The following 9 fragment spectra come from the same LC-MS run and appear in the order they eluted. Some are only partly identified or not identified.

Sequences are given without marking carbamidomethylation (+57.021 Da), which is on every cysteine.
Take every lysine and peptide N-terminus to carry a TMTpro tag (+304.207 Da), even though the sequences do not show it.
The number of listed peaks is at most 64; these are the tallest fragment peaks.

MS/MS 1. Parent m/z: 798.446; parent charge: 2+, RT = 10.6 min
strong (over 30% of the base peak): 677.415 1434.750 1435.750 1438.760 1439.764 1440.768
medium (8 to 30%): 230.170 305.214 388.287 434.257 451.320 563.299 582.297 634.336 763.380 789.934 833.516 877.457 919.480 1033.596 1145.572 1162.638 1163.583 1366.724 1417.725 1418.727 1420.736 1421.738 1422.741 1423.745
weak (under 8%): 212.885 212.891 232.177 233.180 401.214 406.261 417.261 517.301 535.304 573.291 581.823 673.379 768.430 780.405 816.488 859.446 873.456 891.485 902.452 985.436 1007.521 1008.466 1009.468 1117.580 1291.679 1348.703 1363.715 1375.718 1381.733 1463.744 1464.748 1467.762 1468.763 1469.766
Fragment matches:
ion	m/z
y1	451.320
y3	677.415
y4	833.516
y4^2	417.261
y6	1033.596
y6^2	517.301
y7	1162.638
y7^2	581.823
b1	434.257
b2	563.299
b3	634.336
b4	763.380
b5	919.480
b7	1145.572
b7^2	573.291
y4-NH3	816.488
b5-NH3	902.452
a1	406.261
a2	535.304
a5	891.485
a7	1117.580
precursor-NH3^2	789.934
tag ion	305.214
Assignment: EEAERPEK
Match probability: 99%
Modifications: only the fixed ones
Calculated monoisotopic mass: 1594.8812 Da
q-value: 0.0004

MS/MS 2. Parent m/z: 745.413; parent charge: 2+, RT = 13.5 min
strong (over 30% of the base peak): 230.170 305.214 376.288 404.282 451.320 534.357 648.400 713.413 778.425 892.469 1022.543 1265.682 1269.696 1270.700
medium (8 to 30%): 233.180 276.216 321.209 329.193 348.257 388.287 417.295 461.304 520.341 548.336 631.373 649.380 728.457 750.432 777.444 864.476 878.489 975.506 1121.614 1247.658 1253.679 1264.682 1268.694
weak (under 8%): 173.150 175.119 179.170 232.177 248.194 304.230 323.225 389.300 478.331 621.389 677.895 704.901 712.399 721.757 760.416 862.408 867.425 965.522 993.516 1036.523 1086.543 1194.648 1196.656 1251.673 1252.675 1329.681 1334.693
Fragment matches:
ion	m/z
y1	451.320
y3	712.399
y7	1086.543
b1	404.282
b2	461.304
b3	548.336
b4	649.380
b5	778.425
b6	892.469
y2-CH4SO	534.357
y3-CH4SO	648.400
y4-CH4SO	777.444
y5-CH4SO	878.489
y6-CH4SO	965.522
y7-CH4SO	1022.543
b4-H2O	631.373
b5-H2O	760.416
b7-CH4SO	975.506
a1	376.288
a3	520.341
a4	621.389
a5	750.432
a6	864.476
precursor-CH4SO^2	713.413
tag ion	305.214
Assignment: VGSTENM[+15.9949]K
Match probability: 99%
Modifications: oxidation on M7
Calculated monoisotopic mass: 1488.8103 Da
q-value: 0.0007

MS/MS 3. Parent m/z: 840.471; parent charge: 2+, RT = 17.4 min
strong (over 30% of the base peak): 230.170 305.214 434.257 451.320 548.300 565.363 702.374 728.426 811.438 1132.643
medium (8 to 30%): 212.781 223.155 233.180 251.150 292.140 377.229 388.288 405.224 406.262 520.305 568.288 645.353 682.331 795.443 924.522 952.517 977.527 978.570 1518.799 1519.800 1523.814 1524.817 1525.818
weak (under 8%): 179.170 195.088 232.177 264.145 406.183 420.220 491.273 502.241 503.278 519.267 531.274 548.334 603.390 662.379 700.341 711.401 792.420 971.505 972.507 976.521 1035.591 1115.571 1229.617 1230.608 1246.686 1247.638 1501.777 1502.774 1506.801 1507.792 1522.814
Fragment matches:
ion	m/z
y1	451.320
y2	565.363
y3	728.426
y5	978.570
y6	1035.591
y7	1132.643
y8	1246.686
b1	434.257
b2	548.300
b3	645.353
b4	702.374
b5^2	420.220
b6	952.517
b7	1115.571
b8	1229.617
y2-NH3	548.334
y3-NH3	711.401
b2-NH3	531.274
a1	406.262
a2	520.305
a6	924.522
internal GH	195.088
internal HI-CO	223.155
internal HI	251.150
internal PGH	292.140
internal PGHI	405.224
internal NPGH	406.183
internal PGHIY	568.288
internal PGHIYN	682.331
tag ion	305.214
Assignment: ENPGHIYNK
Match probability: 99%
Modifications: only the fixed ones
Calculated monoisotopic mass: 1678.9288 Da
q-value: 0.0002

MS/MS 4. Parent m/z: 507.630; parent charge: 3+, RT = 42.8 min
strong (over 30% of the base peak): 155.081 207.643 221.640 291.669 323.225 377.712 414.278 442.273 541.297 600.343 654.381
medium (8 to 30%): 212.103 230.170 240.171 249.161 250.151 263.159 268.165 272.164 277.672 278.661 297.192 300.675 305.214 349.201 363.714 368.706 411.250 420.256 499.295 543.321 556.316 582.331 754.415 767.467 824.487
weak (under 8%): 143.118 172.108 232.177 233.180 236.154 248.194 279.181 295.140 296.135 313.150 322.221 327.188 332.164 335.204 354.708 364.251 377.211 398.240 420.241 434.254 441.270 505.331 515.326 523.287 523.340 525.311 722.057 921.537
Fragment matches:
ion	m/z
y5	921.537
b1	442.273
b1^2	221.640
b2	543.321
b2^2	272.164
b3	600.343
b3^2	300.675
b2-H2O	525.311
b2-H2O^2	263.159
b3-H2O	582.331
b3-H2O^2	291.669
a1	414.278
a2	515.326
tag ion	305.214
Assignment: HTGEGQKR
Match probability: 55%

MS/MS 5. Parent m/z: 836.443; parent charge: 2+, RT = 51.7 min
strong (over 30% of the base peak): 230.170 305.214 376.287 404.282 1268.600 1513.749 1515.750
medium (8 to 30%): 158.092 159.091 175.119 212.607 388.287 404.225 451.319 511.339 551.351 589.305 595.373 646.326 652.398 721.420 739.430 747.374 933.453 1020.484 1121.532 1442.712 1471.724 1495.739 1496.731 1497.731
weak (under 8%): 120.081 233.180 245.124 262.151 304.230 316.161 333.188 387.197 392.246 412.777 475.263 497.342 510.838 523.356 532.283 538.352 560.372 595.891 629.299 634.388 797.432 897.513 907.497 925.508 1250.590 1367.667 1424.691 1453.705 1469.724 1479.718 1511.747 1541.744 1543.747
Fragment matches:
ion	m/z
y1	175.119
y2	262.151
y3	333.188
y4	404.225
y5	475.263
y6	532.283
y7	589.305
y8	646.326
y9	747.374
y10	933.453
y11	1020.484
y12	1121.532
y13	1268.600
b1	404.282
b2	551.351
b3	652.398
b4	739.430
b5	925.508
y1-NH3	158.092
y2-NH3	245.124
y3-NH3	316.161
y4-NH3	387.197
y8-NH3	629.299
y13-H2O	1250.590
b3-H2O	634.388
b4-H2O	721.420
b5-H2O	907.497
a1	376.287
a2	523.356
a5	897.513
imm. F	120.081
imm. W	159.091
tag ion	305.214
Assignment: VFTSWTGGGAAASR
Match probability: 99%
Modifications: only the fixed ones
Calculated monoisotopic mass: 1670.8701 Da
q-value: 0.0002

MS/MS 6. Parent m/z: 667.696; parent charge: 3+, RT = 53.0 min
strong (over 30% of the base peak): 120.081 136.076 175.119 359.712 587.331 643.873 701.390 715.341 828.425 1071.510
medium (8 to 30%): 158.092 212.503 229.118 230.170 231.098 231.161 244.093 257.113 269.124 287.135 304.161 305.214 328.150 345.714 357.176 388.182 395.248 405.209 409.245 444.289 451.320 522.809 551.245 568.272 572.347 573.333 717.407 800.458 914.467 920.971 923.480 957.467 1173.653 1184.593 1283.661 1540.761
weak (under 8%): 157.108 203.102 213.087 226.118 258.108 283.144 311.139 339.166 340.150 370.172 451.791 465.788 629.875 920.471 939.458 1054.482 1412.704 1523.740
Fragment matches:
ion	m/z
y1	175.119
y2	304.161
y3	405.209
y4	568.272
y5	715.341
y6	828.425
y7	957.467
y8	1071.510
y9	1184.593
y10	1283.661
y11	1412.704
y12	1540.761
b1^2	231.161
b3^2	359.712
b4^2	409.245
b5^2	465.788
b6^2	522.809
b7	1173.653
b7^2	587.331
b8^2	643.873
b9^2	717.407
y1-H2O	157.108
y1-NH3	158.092
y2-NH3	287.135
y3-NH3	388.182
y4-NH3	551.245
y7-H2O	939.458
y8-NH3	1054.482
y12-NH3	1523.740
b2-NH3	572.347
b3-NH3	701.390
b4-NH3	800.458
internal TE-CO	203.102
internal TE-H2O	213.087
internal EV	229.118
internal TE	231.098
internal NE	244.093
internal QE	258.108
internal FY-CO	283.144
internal FY	311.139
internal QEV-H2O	339.166
internal QEV	357.176
imm. F	120.081
imm. Y	136.076
tag ion	305.214
Assignment: RQEVINELFYTER
Match probability: 99%
Modifications: only the fixed ones
Calculated monoisotopic mass: 2000.0652 Da
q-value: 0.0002

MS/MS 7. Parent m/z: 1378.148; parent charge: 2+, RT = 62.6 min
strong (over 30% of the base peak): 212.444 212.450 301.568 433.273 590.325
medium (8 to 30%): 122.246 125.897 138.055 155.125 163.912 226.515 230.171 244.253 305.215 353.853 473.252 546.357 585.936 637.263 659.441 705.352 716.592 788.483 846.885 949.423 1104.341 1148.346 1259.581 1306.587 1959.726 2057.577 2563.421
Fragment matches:
ion	m/z
y6	590.325
y7	705.352
y9	949.423
b1	433.273
b2	546.357
b3	659.441
b4	788.483
tag ion	305.215
Assignment: QILEMSAEEDNLEEDDTAVSGR
Match probability: 90%
Modifications: only the fixed ones
Calculated monoisotopic mass: 2754.2826 Da
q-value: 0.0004

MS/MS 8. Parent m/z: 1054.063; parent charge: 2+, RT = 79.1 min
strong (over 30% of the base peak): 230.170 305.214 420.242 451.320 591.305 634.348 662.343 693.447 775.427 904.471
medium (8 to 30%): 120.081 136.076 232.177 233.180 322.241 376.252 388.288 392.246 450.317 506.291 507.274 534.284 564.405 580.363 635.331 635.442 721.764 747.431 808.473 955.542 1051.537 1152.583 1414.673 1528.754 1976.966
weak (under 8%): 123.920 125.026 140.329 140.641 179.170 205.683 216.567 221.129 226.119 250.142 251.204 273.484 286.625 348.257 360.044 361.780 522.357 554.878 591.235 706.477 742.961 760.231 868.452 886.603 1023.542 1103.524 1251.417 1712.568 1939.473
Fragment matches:
ion	m/z
y1	451.320
y2	580.363
y3	693.447
y4	808.473
y5	955.542
b1	420.242
b2	534.284
b3	591.305
b4	662.343
b5	775.427
b6	904.471
b7	1051.537
b8	1152.583
b10	1414.673
a1	392.246
a2	506.291
a4	634.348
a5	747.431
a7	1023.542
imm. F	120.081
tag ion	305.214
Assignment: DNGAIEFTFDLEK
Match probability: 99%
Modifications: only the fixed ones
Calculated monoisotopic mass: 2106.1130 Da
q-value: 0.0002

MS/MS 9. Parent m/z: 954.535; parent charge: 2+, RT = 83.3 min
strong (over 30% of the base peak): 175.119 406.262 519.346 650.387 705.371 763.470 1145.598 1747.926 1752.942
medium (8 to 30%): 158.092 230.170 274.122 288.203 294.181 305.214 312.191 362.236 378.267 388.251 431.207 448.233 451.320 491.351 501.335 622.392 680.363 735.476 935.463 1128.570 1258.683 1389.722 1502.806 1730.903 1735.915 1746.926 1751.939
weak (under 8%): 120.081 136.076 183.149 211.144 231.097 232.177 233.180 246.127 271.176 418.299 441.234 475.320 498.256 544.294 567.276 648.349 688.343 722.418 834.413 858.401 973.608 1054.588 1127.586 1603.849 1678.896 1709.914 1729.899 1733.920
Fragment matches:
ion	m/z
y1	175.119
y2	288.203
y3	448.233
y5	648.349
y6	705.371
y7	834.413
y8	935.463
y10	1145.598
y11	1258.683
y12	1389.722
y13	1502.806
b1	406.262
b2	519.346
b3	650.387
b4	763.470
b6	973.608
y1-NH3	158.092
y2-NH3	271.176
y3-NH3	431.207
y4-NH3	544.294
y6-NH3	688.343
y10-H2O	1127.586
y10-NH3	1128.570
b2-H2O	501.335
a1	378.267
a2	491.351
a3	622.392
a4	735.476
internal LP-CO	183.149
internal LP	211.144
internal TE	231.097
internal LC-CO	246.127
internal LC	274.122
internal PLT-H2O	294.181
internal PLT	312.191
internal PLTE	441.234
internal PLTEG	498.256
tag ion	305.214
Assignment: TLMLPLTEGSLCLR
Match probability: 99%
Modifications: only the fixed ones
Calculated monoisotopic mass: 1907.0545 Da
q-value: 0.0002

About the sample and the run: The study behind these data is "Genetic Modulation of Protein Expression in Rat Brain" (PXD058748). The sample analysed here came from Rattus norvegicus. Conditions of this sample: material: whole brain. The digest was prepared with trypsin. Instrument = Orbitrap Fusion; fragmentation = HCD.